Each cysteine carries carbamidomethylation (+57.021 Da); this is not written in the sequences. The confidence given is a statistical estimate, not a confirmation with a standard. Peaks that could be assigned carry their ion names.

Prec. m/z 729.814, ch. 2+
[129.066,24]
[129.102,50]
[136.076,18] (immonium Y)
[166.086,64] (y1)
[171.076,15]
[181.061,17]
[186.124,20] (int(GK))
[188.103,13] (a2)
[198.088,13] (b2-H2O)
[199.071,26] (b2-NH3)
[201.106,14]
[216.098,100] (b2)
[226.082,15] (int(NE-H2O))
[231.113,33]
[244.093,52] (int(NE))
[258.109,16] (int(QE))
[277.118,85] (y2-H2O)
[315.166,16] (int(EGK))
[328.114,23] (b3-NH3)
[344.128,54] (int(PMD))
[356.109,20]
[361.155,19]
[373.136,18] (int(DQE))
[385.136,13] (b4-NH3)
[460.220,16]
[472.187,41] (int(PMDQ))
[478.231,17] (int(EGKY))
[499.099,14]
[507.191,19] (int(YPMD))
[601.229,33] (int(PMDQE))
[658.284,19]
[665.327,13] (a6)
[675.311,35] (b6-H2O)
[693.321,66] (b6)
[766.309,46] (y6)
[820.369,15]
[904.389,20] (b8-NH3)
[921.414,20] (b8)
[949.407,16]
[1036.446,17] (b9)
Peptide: TNEGKYPMDQEF
Match probability: 90%
Mods: none | Chemical formula: C63H91N15O23S | Calculated monoisotopic mass: 1457.6133 Da | Observed mass: 1457.613 Da | Order taken from the database: T1-N2, E3-Y6, P7-M8, Q10-E11

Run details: The sample analysed here came from Caenorhabditis elegans. Recorded for this sample: strain: syp-4::ha(ie29); gfp::cosa-1(meIs8); genotype: HA-tagged SYP-4, GFP-tagged COSA-1; material: meiotic nuclei from germline; time: young adult (48 hours after L1); medium: peptone-enriched nematode growth medium with E. coli OP50; treatment: bait: anti-HA antibody (SYP-4::HA); extract: anti-HA immunoprecipitation, in-gel digestion. Proteins were cut into peptides with chymotrypsin.